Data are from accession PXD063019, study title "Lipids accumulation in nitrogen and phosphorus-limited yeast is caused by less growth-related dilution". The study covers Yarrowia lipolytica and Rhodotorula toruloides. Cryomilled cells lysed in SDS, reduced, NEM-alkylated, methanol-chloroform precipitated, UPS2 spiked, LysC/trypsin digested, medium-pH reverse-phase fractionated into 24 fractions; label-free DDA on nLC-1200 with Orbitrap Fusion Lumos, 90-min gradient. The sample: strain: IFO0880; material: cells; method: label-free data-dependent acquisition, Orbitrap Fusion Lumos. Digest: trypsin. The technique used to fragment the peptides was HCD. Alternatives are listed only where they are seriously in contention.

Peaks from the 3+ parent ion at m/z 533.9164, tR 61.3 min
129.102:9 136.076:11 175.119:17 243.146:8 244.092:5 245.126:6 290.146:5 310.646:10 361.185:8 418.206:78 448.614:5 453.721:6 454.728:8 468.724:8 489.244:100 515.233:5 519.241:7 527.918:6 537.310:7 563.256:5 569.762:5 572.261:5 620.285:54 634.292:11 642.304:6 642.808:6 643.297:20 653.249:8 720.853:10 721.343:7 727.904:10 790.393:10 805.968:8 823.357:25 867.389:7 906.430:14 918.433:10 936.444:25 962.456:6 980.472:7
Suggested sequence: GTGVAASELGLMAGADR with an aluminium ion in place of three protons (+23.958 Da) (unlocalised) - 0.90
Ions assigned:
* 175.119 = y1
* 244.092 = internal GAD
* 245.126 = y5++
* 290.146 = y2
* 310.646 = y6++
* 361.185 = y3
* 418.206 = y4
* 489.244 = y5
* 527.918 = parent-H2O+++
* 563.256 = y11-H2O++
* 572.261 = y11++
* 620.285 = y6
* 634.292 = y13-H2O++
* 643.297 = y13++
* 721.343 = y15++
* 790.393 = y8
* 867.389 = b10
* 962.456 = b11-H2O
* 980.472 = b11